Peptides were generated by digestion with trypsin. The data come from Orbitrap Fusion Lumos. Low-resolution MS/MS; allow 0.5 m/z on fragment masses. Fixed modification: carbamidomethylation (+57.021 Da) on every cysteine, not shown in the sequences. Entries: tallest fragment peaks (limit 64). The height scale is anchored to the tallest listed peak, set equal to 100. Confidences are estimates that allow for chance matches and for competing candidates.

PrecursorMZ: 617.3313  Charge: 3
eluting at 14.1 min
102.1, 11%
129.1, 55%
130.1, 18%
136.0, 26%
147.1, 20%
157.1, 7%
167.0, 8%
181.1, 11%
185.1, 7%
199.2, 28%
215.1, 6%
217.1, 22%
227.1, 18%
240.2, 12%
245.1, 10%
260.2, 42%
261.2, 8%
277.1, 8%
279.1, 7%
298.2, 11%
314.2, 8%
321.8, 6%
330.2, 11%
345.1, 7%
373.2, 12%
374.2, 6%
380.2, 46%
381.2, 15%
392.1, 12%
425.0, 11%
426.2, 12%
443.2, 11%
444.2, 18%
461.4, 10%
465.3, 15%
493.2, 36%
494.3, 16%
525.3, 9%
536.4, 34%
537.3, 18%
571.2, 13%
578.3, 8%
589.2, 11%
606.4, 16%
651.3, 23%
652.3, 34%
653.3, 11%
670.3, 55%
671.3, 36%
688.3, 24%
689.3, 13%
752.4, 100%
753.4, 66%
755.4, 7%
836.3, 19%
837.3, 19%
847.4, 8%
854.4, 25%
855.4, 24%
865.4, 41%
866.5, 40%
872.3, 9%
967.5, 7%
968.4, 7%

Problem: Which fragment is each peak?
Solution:
y1 +K 147.1
y2 +L 260.2
y3 +I 373.2
y4 +Y 536.4
y5 +D 651.3
y6 +T 752.4
y7 +L 865.4
b2 +ED 245.1
b5 +SEK 589.2
b6 +V 688.3
b6²⁺ 345.1
b8 +PS 872.3
b9²⁺ +L 493.2
y1-H2O 129.1
y7-H2O 847.4
b2-H2O 227.1
b3-H2O 314.2
b4-H2O 443.2
b5-H2O 571.2
b6-H2O 670.3
b8-H2O 854.4
b9-H2O 967.5
b9-NH3 968.4
a1 102.1
a2 217.1
Y immonium 136.0
b6 isotope 689.3

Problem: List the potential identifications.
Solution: EDSEKVPSLLTDYILK
Conf.: 0.99

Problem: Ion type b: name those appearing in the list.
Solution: b2, b5, b6, b8 and b9.

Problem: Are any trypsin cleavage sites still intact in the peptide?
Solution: After K5; 1 in total.